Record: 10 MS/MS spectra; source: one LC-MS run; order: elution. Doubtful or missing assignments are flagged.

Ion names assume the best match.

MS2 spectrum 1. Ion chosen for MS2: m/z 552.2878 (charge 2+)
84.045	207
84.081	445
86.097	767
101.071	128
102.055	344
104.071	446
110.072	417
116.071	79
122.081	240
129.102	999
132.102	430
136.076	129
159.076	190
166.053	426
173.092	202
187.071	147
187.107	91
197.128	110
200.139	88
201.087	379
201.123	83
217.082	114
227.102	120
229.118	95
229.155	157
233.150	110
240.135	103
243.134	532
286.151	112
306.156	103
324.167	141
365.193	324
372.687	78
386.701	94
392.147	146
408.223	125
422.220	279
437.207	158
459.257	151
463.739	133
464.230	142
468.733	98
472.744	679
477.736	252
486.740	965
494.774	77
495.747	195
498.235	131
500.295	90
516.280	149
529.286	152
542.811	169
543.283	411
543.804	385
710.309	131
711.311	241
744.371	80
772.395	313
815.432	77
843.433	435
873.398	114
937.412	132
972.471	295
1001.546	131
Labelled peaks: {"y1": 132.102, "b2": 286.151, "b6": 744.371, "b6 2+": 372.687, "b7": 873.398, "b7 2+": 437.207, "b8": 972.471, "b8 2+": 486.740, "b8-H2O 2+": 477.736, "precursor-H2O 2+": 543.283, "imm E-H2O": 84.045, "imm K-NH3": 84.081, "imm L/I": 86.097, "imm Q": 101.071, "imm E": 102.055}
Matches:
* REKSQDEVL - 0.30
* other - 0.70

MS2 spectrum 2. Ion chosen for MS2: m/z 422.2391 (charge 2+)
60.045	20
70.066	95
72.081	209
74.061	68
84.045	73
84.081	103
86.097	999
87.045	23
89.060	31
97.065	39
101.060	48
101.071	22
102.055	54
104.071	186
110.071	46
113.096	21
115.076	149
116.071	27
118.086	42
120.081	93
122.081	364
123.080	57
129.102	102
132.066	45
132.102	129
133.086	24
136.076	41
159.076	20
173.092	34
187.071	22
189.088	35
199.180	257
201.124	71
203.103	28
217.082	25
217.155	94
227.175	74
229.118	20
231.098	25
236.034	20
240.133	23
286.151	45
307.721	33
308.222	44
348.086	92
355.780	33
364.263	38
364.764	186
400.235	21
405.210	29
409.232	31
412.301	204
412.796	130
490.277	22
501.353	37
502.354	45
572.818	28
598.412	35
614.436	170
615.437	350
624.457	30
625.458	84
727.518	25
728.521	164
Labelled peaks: none made
Matches: no reliable match

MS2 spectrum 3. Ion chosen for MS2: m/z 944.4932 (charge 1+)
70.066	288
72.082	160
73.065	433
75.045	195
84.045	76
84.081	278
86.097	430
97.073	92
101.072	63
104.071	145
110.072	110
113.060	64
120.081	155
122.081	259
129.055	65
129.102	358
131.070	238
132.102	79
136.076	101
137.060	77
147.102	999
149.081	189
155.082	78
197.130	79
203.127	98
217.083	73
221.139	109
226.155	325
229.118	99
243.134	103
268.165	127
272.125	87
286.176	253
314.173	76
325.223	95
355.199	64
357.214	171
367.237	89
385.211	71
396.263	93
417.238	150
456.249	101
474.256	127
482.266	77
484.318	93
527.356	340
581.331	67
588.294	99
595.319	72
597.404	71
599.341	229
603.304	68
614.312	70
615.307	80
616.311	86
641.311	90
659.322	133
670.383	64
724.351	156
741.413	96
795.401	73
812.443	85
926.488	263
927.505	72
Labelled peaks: {"y1": 132.102, "b2": 229.118, "b4": 385.211, "b6": 615.307, "b8-H2O": 795.401, "a4": 357.214, "precursor-H2O": 926.488, "imm P": 70.066, "imm V": 72.082, "imm E-H2O": 84.045, "imm L/I": 86.097}
Matches:
* VEGVTEPTI - 0.80
* LEAAITPET - 0.05
* other - 0.15

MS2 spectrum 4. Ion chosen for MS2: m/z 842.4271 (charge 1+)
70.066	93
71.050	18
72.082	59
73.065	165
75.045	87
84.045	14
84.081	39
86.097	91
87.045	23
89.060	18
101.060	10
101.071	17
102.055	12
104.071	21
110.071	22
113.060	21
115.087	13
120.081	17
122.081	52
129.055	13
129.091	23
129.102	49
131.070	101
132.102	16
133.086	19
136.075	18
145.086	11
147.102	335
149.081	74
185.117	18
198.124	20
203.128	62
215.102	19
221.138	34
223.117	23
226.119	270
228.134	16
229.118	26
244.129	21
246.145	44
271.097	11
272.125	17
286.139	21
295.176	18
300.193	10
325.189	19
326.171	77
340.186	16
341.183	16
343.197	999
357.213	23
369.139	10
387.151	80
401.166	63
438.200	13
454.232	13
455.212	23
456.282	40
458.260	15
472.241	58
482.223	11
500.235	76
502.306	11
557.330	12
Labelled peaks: {"y2": 246.145, "y3": 343.197, "y4": 456.282, "b3": 272.125, "b4": 387.151, "b5": 500.235, "y2-H2O": 228.134, "y3-H2O": 325.189, "b4-H2O": 369.139, "b5-H2O": 482.223, "a3": 244.129, "a5": 472.241, "internal PQ-CO": 198.124, "internal DV": 215.102, "internal PQ": 226.119, "internal DL": 229.118, "internal DLP": 326.171, "internal DLPQ": 454.232, "imm P": 70.066, "imm V": 72.082, "imm Q-NH3": 84.045, "imm L/I": 86.097, "imm Q": 101.071}
Matches:
* GDVDLPQV - 0.90

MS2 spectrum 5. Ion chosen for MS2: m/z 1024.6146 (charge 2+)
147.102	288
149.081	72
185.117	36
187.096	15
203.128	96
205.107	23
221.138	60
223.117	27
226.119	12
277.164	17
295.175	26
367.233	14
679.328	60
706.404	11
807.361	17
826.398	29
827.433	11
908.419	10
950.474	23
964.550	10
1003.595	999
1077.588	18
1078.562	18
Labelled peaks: none made
Matches: not identified

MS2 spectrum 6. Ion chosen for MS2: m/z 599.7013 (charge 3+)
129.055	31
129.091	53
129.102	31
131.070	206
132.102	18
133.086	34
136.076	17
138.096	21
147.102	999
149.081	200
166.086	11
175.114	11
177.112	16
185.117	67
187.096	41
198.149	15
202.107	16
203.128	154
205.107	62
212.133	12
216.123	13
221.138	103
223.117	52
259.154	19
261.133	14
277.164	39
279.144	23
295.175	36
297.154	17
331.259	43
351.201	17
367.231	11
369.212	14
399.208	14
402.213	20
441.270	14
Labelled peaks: none made
Matches: no peptide assigned

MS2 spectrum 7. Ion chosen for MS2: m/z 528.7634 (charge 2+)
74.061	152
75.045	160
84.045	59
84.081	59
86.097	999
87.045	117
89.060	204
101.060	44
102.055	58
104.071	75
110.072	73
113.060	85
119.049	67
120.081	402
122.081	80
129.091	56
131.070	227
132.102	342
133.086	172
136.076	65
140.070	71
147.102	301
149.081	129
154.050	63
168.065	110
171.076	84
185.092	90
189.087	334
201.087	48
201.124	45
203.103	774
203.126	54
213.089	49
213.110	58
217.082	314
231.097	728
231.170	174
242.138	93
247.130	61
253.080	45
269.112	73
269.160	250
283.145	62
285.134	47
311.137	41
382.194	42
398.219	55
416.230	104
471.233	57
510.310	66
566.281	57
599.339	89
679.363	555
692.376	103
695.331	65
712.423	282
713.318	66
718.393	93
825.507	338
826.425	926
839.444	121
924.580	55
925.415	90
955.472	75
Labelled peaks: {"y1": 132.102, "y7": 679.363, "y8": 826.425, "y9": 955.472, "b2": 231.097, "y2-H2O": 201.124, "b2-H2O": 213.089, "a1": 74.061, "a2": 203.103, "internal TS-H2O": 171.076, "internal TS": 189.087, "imm E-H2O": 84.045, "imm K-NH3": 84.081, "imm L/I": 86.097, "imm E": 102.055, "imm F": 120.081}
Matches:
* TEFSGSKTSL - 0.85
* other - 0.15

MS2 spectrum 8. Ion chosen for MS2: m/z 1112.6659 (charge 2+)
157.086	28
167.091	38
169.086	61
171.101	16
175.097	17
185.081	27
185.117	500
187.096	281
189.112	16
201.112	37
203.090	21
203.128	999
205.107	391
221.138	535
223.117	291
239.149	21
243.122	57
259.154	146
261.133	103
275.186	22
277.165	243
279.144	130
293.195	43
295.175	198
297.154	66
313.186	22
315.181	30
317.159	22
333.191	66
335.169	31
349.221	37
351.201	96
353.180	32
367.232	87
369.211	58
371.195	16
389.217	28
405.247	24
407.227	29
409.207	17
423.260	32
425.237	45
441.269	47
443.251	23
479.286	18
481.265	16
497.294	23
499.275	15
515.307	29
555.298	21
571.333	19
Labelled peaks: none made
Matches: not identified

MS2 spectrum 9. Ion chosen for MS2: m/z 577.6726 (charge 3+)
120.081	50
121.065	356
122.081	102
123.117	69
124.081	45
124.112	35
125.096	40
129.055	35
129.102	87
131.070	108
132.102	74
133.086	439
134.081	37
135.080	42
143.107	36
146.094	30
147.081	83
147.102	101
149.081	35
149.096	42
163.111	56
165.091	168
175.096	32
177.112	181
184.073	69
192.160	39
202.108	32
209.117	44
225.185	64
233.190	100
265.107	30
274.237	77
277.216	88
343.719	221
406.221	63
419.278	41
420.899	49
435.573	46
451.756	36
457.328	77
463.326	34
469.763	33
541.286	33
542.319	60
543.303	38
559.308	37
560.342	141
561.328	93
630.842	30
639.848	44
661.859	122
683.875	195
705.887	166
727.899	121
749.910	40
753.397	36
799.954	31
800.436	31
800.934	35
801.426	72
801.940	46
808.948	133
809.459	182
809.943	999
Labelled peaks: none made
Matches: not identified

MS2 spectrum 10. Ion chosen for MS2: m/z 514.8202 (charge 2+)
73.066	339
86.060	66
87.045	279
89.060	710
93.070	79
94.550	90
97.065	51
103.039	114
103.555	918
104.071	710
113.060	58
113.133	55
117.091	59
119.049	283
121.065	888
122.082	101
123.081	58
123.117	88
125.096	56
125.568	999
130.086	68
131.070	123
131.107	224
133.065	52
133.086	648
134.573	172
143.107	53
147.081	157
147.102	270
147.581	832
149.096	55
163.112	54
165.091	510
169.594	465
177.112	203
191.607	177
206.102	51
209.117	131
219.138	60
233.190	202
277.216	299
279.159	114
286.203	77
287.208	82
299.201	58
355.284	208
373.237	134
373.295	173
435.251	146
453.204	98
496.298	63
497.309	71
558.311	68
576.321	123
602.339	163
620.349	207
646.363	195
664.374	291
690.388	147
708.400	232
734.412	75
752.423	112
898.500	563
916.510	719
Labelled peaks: none made
Matches: unidentified

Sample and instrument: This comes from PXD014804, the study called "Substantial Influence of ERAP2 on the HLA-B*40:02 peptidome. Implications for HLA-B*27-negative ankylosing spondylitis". Taxon: Homo sapiens. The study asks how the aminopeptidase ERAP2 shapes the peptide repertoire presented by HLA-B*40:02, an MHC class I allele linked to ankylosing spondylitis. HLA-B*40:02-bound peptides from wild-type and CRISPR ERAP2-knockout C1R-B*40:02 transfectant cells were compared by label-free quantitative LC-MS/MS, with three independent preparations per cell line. Experimental condition: strain: HMy2.C1R transfected with HLA-B*40:02; material: B lymphoblastoid cells; extract: HLA class I-bound peptides (W6/32 immunoaffinity, acid elution). No protease digestion was performed before the peptides were measured. Fragment spectra were generated by HCD and measured on Q Exactive.